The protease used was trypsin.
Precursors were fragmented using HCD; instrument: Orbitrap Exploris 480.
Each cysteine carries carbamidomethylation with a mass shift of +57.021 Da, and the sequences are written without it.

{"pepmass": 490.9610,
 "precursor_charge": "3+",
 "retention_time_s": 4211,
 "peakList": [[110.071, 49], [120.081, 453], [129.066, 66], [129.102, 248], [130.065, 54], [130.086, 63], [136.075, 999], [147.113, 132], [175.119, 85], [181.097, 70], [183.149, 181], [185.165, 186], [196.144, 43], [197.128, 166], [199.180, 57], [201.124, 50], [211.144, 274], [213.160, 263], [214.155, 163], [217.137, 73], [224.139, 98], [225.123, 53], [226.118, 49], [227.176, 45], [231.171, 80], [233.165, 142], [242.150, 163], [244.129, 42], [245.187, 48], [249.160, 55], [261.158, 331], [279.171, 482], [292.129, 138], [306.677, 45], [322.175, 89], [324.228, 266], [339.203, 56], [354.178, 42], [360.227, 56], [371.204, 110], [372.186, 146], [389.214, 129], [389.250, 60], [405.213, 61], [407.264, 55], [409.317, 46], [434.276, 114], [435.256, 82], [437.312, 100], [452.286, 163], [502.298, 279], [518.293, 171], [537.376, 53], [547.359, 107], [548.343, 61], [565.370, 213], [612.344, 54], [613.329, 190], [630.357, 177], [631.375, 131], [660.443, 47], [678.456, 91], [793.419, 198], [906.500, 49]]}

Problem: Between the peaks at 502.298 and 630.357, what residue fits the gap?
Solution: Spacing 128.059 -> glutamine (Q), residue mass 128.059.

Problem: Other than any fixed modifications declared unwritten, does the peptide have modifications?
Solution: No.

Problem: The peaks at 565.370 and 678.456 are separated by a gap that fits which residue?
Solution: Observed difference: 113.086. Matching residue: leucine or isoleucine (L/I). Residue mass: 113.084.

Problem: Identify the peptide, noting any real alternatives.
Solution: QLPLLLYQIQNK - secure

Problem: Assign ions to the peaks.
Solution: y1-H2O (129.102); y1-NH3 (130.086); Y immonium (136.075); y1 (147.113); internal LP-CO (183.149); internal LL-CO (199.180); internal LP (211.144); a2 (214.155); b2-H2O (224.139); b2-NH3 (225.123); internal LL (227.176); b2 (242.150); y2-NH3 (244.129); y2 (261.158); internal YQ (292.129); b3-NH3 (322.175); internal LPL (324.228); b3 (339.203); y3-H2O (371.204); y3-NH3 (372.186); y3 (389.214); internal LYQ (405.213); b4-H2O (434.276); b4-NH3 (435.256); internal LPLL (437.312); b4 (452.286); y4 (502.298); a5 (537.376); b5-H2O (547.359); b5-NH3 (548.343); b5 (565.370); y5-NH3 (613.329); y5 (630.357); b6-H2O (660.443); b6 (678.456); y6 (793.419); y7 (906.500)

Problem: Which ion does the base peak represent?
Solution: m/z 136.075 = Y immonium; the immonium ion of tyrosine.

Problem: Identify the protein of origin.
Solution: Proline--tRNA ligase (proS, A0A857DHM5), residues 127 to 138.